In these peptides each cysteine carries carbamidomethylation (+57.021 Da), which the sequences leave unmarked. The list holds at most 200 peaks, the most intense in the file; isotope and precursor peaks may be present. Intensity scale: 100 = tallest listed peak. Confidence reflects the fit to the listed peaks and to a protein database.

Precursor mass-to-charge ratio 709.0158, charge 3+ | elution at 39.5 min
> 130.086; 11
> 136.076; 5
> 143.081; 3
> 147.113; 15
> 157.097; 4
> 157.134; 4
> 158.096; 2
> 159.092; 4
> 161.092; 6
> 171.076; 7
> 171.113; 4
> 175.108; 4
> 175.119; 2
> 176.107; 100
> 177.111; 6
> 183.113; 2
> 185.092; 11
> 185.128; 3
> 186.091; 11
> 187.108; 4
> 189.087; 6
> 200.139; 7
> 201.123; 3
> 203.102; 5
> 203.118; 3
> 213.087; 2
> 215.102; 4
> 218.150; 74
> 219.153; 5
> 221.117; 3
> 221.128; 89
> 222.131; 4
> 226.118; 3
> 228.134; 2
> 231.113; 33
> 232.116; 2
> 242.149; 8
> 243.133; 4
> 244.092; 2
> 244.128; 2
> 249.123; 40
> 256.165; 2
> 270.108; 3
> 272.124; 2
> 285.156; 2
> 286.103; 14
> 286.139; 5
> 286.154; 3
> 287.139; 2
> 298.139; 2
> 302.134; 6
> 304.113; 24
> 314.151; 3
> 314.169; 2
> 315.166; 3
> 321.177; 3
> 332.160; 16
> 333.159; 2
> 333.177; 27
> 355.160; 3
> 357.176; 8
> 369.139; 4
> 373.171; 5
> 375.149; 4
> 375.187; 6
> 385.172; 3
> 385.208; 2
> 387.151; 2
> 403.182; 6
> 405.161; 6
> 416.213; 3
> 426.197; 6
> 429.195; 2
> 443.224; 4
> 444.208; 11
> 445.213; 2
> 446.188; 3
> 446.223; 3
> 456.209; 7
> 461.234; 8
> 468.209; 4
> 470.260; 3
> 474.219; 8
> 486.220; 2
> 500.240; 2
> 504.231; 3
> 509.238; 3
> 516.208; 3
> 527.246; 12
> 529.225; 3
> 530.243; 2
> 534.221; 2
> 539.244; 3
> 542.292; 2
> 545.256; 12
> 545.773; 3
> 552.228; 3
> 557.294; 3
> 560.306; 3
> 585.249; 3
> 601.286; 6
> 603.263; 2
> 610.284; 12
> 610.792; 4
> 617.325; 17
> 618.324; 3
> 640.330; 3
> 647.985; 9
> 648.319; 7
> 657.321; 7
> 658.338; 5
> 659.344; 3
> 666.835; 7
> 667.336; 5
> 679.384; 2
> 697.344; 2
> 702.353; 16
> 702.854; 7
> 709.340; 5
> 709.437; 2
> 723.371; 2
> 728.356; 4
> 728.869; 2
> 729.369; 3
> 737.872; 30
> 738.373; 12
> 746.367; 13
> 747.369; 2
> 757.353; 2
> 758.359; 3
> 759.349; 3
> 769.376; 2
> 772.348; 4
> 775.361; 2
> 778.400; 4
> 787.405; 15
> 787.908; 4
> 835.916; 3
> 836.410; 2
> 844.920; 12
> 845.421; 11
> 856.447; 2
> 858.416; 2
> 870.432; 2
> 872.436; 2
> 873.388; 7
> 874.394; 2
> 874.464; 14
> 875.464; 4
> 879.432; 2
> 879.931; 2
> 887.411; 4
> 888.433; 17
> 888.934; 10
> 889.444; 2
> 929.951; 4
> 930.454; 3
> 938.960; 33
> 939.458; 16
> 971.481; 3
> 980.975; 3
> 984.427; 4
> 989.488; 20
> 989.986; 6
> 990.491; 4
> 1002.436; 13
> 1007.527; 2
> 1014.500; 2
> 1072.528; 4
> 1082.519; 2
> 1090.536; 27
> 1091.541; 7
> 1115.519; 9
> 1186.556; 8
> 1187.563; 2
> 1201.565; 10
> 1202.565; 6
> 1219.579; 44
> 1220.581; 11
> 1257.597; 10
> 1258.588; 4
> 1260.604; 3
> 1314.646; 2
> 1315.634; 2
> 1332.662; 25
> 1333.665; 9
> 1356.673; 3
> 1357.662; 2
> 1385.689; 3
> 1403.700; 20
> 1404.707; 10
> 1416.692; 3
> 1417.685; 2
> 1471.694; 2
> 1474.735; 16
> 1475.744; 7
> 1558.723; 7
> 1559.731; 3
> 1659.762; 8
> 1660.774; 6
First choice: FTTSDVAAIETDKEGVQN(deam)AK
How sure: very strong
Alternative assignments: none close
Modifications: deamidation on N18
Formula: C90H145N23O36
Backbone bonds with an ion: 18 of 19
From protein: Hexokinase-1 (Hk1, P17710)
Position in protein: 390-409
Neutral mass: 2124.026 Da
Peak assignments: 130.086 = y1-NH3+, 143.081 = int. AA, 147.113 = y1+, 157.097 = int. GV, 157.134 = int. AI-CO, 161.092 = int. TS-CO, 171.076 = int. TS-H2O, 171.113 = int. VA, 175.108 = int. TT-CO, 185.092 = int. TT-H2O, 185.128 = int. AI, 187.108 = int. DV-CO, 189.087 = int. TS, 200.139 = y2-H2O+, 201.123 = y2-NH3+, 203.102 = int. TT, 215.102 = int. DV, 218.150 = y2+, 219.153 = y2+ 13C, 221.128 = a2+, 222.131 = a2+ 13C, 228.134 = int. VQ, 231.113 = b2-H2O+, 232.116 = b2-H2O+ 13C, 242.149 = int. VAA, 243.133 = int. IE, 244.092 = int. QN(deam), 244.128 = int. DK, 249.123 = b2+, 256.165 = int. AAI, 285.156 = int. GVQ, 286.103 = int. TSD-H2O, 286.139 = int. DVA, 302.134 = int. SDV, 304.113 = int. TSD, 314.169 = int. AIE, 315.166 = y3-H2O+, 332.160 = b3-H2O+, 333.177 = y3+, 355.160 = int. DKE-H2O, 357.176 = int. DVAA, 373.171 = int. DKE, 385.208 = int. AAIE, 403.182 = int. TSDV, 405.161 = int. TTSD, 443.224 = y4-H2O+, 444.208 = y4-NH3+, 445.213 = y4-NH3+ 13C, 461.234 = y4+, 474.219 = int. ETDK, 534.221 = b5-H2O+, 545.773 = y10++, 552.228 = b5+, 560.306 = y5+, 601.286 = y11-H2O++, 617.325 = y6+, 618.324 = y6+ 13C, 666.835 = y12++, 667.336 = y12++ 13C, 702.353 = y13++, 702.854 = y13++ 13C, 728.356 = y7-H2O+, 728.869 = y14-H2O++, 729.369 = y14-H2O++ 13C, 737.872 = y14++, 738.373 = y14++ 13C, 746.367 = y7+, 747.369 = y7+ 13C, 775.361 = b8-H2O+, 778.400 = y15-H2O++, 787.405 = y15++, 787.908 = y15++ 13C, 835.916 = y16-H2O++, 844.920 = y16++, 845.421 = y16++ 13C, 856.447 = y8-H2O+, 874.464 = y8+, 875.464 = y8+ 13C, 879.432 = y17-H2O++, 879.931 = y17-H2O++ 13C, 888.433 = y17++, 888.934 = y17++ 13C, 929.951 = y18-H2O++, 930.454 = y18-H2O++ 13C, 938.960 = y18++, 939.458 = y18++ 13C, 971.481 = y9-H2O+, 989.488 = y9+, 990.491 = y9+ 13C, 1072.528 = y10-H2O+, 1090.536 = y10+, 1091.541 = y10+ 13C, 1201.565 = y11-H2O+, 1202.565 = y11-H2O+ 13C, 1219.579 = y11+, 1220.581 = y11+ 13C, 1314.646 = y12-H2O+, 1315.634 = y12-NH3+, 1332.662 = y12+, 1333.665 = y12+ 13C, 1385.689 = y13-H2O+, 1403.700 = y13+, 1404.707 = y13+ 13C, 1474.735 = y14+, 1475.744 = y14+ 13C

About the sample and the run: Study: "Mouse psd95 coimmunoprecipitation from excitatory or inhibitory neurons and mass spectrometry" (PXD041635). The sample derives from Mus musculus. Conditions of this sample: genotype: PSD95-GFP knock-in, Cre in vGAT inhibitory neurons; neuron type: inhibitory; extract: GFP nanobody pull-down of PSD95 complexes. The enzyme used for digestion was trypsin. For these measurements the instrument was LTQ and fragmentation was done by HCD.